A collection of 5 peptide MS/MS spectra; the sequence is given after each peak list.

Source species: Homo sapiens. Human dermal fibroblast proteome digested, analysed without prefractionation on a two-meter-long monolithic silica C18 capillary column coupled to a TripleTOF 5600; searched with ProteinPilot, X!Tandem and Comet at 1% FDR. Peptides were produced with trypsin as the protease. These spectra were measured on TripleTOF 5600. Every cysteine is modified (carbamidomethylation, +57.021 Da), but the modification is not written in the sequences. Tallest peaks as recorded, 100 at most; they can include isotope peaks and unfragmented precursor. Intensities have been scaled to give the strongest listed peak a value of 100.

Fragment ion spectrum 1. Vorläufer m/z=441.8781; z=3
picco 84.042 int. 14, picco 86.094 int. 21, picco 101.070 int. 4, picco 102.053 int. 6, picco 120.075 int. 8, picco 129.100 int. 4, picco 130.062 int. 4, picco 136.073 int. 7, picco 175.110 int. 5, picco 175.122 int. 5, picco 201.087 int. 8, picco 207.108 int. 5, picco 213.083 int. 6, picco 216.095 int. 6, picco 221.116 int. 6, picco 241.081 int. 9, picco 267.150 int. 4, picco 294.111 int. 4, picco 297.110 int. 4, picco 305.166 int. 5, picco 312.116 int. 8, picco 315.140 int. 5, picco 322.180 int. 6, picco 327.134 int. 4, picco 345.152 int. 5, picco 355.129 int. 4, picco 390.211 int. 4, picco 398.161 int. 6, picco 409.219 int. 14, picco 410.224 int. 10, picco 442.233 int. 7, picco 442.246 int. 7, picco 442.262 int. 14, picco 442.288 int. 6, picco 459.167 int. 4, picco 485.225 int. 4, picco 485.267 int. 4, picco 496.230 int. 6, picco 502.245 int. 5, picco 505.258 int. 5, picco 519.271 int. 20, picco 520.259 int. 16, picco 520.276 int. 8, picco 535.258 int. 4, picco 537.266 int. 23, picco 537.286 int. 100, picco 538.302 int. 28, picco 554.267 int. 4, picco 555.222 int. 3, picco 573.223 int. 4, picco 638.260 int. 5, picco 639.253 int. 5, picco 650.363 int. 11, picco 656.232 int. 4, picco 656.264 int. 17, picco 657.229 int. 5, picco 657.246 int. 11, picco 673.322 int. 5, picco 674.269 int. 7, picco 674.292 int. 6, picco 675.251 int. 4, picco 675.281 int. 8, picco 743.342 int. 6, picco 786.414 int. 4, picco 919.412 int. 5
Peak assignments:
* 86.094 = imm. L/I
* 102.053 = a1
* 175.122 = y1
* 201.087 = int. EA
* 241.081 = b2-H2O
* 305.166 = y2-NH3
* 312.116 = b3-H2O
* 409.219 = y3
* 459.167 = b4
* 519.271 = y4-H2O
* 520.259 = y4-NH3
* 520.276 = y4-H2O+i
* 537.286 = y4
* 573.223 = b5
* 650.363 = y5
* 656.264 = b6-H2O
* 657.229 = b6-NH3
* 674.269 = b6
Likeliest peptide: EEAENTLQSFR [99%]
Molecular formula: C55H86N16O22 | Mass error: +1.7 ppm | Share of listed intensity explained: 47% | Bond coverage: 6 of 10 | Protein match: Vimentin (VIM, P08670)

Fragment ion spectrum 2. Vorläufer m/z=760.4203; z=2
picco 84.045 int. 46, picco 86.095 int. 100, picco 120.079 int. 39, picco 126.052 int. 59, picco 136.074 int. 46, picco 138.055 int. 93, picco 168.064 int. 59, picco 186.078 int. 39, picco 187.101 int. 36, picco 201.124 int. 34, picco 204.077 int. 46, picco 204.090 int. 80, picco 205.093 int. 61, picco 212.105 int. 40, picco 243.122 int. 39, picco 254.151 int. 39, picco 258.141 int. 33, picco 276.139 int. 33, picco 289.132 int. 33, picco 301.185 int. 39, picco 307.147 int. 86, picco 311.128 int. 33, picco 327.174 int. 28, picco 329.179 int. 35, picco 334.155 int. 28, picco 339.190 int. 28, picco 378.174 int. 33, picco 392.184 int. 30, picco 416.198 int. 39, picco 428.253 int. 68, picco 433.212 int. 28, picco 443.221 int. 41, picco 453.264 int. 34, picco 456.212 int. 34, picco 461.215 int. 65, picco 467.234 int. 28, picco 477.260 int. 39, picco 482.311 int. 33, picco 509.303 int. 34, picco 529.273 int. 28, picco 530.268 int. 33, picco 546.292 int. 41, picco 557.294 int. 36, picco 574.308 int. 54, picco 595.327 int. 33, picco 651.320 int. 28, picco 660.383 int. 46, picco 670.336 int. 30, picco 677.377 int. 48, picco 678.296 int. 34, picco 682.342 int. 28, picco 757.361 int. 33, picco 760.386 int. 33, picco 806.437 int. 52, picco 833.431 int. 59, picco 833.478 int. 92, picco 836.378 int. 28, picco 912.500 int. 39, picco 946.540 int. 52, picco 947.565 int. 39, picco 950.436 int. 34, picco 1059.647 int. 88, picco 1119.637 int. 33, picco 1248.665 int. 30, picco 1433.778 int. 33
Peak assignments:
* 86.095 = imm. L/I
* 120.079 = imm. F
* 276.139 = b3
* 307.147 = y2
* 461.215 = b5
* 477.260 = y4
* 574.308 = b6
* 677.377 = y6
* 833.478 = y8
* 912.500 = b10-H2O
* 946.540 = y9
* 1059.647 = y10
Likeliest peptide: FGANAILGVSLAVCK [90%]
Molecular formula: C68H114N18O19S | Mass error: +2.1 ppm | Share of listed intensity explained: 26% | Bond coverage: 7 of 14

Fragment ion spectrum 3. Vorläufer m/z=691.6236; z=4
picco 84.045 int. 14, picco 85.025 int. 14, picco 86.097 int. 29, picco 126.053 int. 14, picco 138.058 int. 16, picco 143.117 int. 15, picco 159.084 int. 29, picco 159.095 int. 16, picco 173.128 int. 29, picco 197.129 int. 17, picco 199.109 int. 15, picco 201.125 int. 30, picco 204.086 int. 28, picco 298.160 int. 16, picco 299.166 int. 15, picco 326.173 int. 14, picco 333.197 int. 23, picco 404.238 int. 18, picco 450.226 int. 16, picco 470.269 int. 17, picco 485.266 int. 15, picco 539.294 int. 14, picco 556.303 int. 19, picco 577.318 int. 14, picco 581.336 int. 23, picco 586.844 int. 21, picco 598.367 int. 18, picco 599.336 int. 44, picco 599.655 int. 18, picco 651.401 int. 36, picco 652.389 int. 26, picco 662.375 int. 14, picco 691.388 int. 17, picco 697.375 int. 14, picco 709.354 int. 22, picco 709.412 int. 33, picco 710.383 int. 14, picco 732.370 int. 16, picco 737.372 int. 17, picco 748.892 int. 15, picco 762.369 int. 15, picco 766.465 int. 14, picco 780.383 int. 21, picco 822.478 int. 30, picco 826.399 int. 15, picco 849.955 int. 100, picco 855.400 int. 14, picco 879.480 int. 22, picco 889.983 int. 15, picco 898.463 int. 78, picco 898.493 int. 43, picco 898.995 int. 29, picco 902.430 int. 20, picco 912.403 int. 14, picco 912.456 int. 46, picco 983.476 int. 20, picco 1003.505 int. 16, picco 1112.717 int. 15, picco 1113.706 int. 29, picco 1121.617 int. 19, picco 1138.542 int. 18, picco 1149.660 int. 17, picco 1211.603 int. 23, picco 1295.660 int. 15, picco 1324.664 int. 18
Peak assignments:
* 84.045 = imm. E-H2O
* 86.097 = imm. L/I
* 159.095 = imm. W
* 173.128 = a2
* 201.125 = b2
* 333.197 = y2
* 404.238 = y3
* 470.269 = int. ILNE
* 485.266 = b5
* 581.336 = b6-NH3
* 598.367 = b6
* 651.401 = b7-H2O
* 849.955 = y14²⁺
* 889.983 = y15-NH3²⁺
* 898.463 = y15²⁺
Likeliest peptide: SLGLNLALADPPESDRLQILNEAWK [90%]
Molecular formula: C123H199N33O39 | Mass error: +1.8 ppm | Share of listed intensity explained: 32% | Bond coverage: 7 of 24 | Protein match: VPS35 endosomal protein-sorting factor-like (VPS35L, Q7Z3J2)

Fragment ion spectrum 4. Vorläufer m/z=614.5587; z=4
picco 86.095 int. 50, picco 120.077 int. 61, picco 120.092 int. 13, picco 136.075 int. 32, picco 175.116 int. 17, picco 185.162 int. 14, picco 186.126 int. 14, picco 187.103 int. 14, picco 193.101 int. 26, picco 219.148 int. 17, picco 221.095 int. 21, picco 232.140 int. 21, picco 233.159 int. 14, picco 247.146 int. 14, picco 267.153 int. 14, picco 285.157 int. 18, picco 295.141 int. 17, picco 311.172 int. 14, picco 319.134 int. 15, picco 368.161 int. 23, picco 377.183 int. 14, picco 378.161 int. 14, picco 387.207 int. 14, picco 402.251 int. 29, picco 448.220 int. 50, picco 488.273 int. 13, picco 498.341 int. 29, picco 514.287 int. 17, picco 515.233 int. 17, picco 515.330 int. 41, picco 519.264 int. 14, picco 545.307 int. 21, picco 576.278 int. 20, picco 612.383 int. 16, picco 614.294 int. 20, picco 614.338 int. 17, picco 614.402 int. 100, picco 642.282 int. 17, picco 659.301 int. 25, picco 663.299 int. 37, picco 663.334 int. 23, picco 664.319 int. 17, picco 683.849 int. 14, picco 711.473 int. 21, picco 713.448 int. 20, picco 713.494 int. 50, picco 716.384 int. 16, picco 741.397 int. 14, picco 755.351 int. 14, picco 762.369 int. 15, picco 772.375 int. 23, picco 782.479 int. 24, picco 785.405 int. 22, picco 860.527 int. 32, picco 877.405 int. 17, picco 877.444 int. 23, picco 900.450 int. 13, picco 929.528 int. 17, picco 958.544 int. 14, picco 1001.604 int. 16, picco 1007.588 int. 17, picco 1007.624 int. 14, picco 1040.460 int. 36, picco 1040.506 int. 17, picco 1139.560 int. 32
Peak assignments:
* 86.095 = imm. L/I
* 136.075 = imm. Y
* 175.116 = y1
* 285.157 = int. NGI
* 377.183 = y3
* 448.220 = y4
* 576.278 = y6
* 642.282 = b7-NH3
* 659.301 = b7
* 663.299 = y7
* 755.351 = b8-NH3
* 762.369 = y8
* 772.375 = b8
* 877.405 = y9
* 1040.460 = y10
* 1040.506 = y20-NH3²⁺
Likeliest peptide: VASTENGIIFGNIVYDVSGAASDR [90%]
Molecular formula: C106H167N29O38 | Mass error: +1.2 ppm | Share of listed intensity explained: 27% | Bond coverage: 10 of 23 | Protein match: Coatomer subunit beta (COPB1, P53618)

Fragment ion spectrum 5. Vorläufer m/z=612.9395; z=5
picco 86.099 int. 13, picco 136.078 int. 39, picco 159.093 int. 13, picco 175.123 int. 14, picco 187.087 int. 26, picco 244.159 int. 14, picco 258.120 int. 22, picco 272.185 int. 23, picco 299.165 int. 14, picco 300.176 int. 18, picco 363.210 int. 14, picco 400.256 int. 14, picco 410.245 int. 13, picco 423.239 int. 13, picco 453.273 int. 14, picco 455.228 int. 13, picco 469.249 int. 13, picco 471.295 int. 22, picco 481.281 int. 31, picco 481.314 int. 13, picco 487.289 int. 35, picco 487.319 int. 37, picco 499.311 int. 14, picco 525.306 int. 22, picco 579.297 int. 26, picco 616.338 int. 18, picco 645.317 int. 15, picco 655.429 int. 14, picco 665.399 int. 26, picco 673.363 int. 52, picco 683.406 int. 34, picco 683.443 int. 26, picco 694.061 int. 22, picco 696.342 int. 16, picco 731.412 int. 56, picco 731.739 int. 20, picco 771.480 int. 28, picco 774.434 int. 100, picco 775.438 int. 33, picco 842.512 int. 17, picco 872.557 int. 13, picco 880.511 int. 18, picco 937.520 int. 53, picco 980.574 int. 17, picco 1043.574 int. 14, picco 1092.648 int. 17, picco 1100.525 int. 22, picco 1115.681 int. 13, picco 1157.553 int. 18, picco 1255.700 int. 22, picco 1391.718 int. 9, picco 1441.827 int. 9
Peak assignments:
* 86.099 = imm. L/I
* 136.078 = imm. Y
* 159.093 = imm. W
* 469.249 = y8²⁺
* 481.281 = b6-H2O
* 487.289 = y4
* 616.338 = y5
* 665.399 = b8-H2O
* 673.363 = y6
* 683.406 = b8
* 696.342 = y12²⁺
* 1100.525 = y9
* 1157.553 = y10
Likeliest peptide: IASGLGLAWIVGRVLYAYGYYTGEPSKR [90%]
Molecular formula: C144H218N36O38 | Mass error: +12.3 ppm | Share of listed intensity explained: 28% | Bond coverage: 8 of 27 | Protein match: Glutathione S-transferase 3, mitochondrial (MGST3, O14880)